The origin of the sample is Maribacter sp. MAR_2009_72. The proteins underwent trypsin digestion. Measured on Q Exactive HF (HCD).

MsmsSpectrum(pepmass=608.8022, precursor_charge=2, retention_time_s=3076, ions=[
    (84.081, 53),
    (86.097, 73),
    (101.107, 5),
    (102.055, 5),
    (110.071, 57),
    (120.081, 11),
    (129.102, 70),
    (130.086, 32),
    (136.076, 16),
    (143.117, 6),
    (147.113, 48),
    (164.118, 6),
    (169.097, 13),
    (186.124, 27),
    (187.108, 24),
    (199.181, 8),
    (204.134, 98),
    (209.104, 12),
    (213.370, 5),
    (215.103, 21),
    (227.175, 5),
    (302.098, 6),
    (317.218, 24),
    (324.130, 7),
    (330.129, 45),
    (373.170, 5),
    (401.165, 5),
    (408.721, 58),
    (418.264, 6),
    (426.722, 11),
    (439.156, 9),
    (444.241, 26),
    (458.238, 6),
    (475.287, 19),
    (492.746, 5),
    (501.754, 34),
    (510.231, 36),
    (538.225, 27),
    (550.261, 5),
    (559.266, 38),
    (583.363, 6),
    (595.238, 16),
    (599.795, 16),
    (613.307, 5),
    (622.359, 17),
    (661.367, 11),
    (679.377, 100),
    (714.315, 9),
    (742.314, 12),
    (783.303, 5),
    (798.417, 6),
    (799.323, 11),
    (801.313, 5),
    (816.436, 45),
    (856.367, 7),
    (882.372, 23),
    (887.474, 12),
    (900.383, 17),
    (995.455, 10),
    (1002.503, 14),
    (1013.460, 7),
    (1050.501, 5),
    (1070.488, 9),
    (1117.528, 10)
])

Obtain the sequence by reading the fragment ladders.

Since the precursor at m/z 608.8022 has charge 2+, its neutral mass is 1215.590 Da.

The y-ion series, read from the C-terminus, with a start of 19.018 (water plus a proton):
y1 147.113: +128.095 = K
y2 204.134: +57.021 = G
y3 317.218: +113.084 = L/I
y4 418.264: +101.046 = T
y5 475.287: +57.023 = G
y6 622.359: +147.072 = F
y7 679.377: +57.018 = G
y8 816.436: +137.059 = H
y9 887.474: +71.038 = A
y10 1002.503: +115.029 = D
y11 1117.528: +115.025 = D
From the last y ion to the intact peptide (MH+): 99.07 = V

From the N-terminus, the b series, with one proton (1.007) as its origin:
b2 215.103: +214.096 = a gap, perhaps D + V
b3 330.129: +115.026 = D
b4 401.165: +71.036 = A
b5 538.225: +137.060 = H
b7 742.314: +204.089 = a gap, perhaps F + G
b9 900.383: +158.069 = a gap, perhaps A + S, or G + T
b10 1013.460: +113.077 = L/I
b11 1070.488: +57.028 = G
Remainder from the last b ion to MH+ minus water: 128.10 = K

Match = VDDAHGFGTLGK, mass (calc.) = 1215.588 Da. Caveat: nothing in these steps tells L from I.

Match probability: 99%
Peaks accounted for:
imm(K-NH3): 84.08
imm(L/I): 86.10
imm(K): 101.11
imm(H): 110.07
imm(F): 120.08
y1-H2O: 129.10
y1-NH3: 130.09
y1: 147.11
y2-H2O: 186.12
a2: 187.11
y2: 204.13
int. AH: 209.10
b2: 215.10
int. DDA: 302.10
y3: 317.22
int. DAH: 324.13
b3: 330.13
a4: 373.17
b4: 401.17
y8++: 408.72
y4: 418.26
int. DDAH: 439.16
y9++: 444.24
y5: 475.29
y10-H2O++: 492.75
y10++: 501.75
a5: 510.23
b5: 538.23
y11-H2O++: 550.26
y11++: 559.27
parent-H2O++: 599.80
y6: 622.36
y7-H2O: 661.37
y7: 679.38
a7: 714.32
b7: 742.31
y8-H2O: 798.42
y8: 816.44
b9-H2O: 882.37
y9: 887.47
b9: 900.38
b10-H2O: 995.46
y10: 1002.50
b10: 1013.46
b11: 1070.49
y11: 1117.53